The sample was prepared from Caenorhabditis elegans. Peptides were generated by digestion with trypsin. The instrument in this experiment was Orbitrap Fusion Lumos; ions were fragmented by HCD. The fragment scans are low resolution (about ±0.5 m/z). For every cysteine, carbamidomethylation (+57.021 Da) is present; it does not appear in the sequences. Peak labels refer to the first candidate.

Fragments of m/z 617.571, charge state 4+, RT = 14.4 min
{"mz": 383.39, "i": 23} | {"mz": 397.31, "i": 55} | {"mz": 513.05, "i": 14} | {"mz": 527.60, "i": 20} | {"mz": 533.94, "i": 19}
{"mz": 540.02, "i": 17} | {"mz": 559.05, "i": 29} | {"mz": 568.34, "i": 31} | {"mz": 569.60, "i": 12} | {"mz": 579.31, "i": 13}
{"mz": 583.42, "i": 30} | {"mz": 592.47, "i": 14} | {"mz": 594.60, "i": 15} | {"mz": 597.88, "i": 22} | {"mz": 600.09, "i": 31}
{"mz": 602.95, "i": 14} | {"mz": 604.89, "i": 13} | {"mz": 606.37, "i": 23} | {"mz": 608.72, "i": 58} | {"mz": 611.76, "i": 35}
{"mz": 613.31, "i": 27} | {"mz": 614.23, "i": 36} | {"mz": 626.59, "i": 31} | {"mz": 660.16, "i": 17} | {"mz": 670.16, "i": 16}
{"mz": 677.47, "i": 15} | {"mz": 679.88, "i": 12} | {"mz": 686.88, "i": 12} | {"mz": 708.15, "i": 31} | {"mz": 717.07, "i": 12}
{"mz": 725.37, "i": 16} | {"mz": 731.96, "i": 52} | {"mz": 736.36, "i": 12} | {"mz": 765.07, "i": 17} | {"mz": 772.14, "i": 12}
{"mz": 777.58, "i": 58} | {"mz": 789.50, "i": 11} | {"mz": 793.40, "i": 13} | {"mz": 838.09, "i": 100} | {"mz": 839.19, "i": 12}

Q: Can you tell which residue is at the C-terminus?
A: Residue: arginine (R).

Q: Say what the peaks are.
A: y10^2+ 533.94, y11^2+ +A 569.60, y12^2+ +G 597.88, y13^2+ +G 626.59, y14^2+ +Y 708.15, y15^2+ +Y 789.50, y16^2+ +P 838.09, y20^3+ 731.96, y21^3+ +H 777.58, b4 568.34, b6^2+ +PQ 397.31, b9^2+ +PYY 608.72, b6 or b14^2+ 793.40, precursor-H2O^4+ 613.31

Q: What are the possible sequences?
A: HHRHPQPYYGGAPSVPANRAVR (high, 99%)

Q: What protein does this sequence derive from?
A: PERMeable eggshell (perm-4, O44144), residues 88 to 109.

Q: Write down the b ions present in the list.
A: b4, b6 and b9.

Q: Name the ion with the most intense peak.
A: That's y16^2+ at m/z 838.09, in other words the last 16 residues (PYYGGAPSVPANRAVR), charge 2+.

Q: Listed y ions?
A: y10, y11, y12, y13, y14, y15, y16, y20 and y21.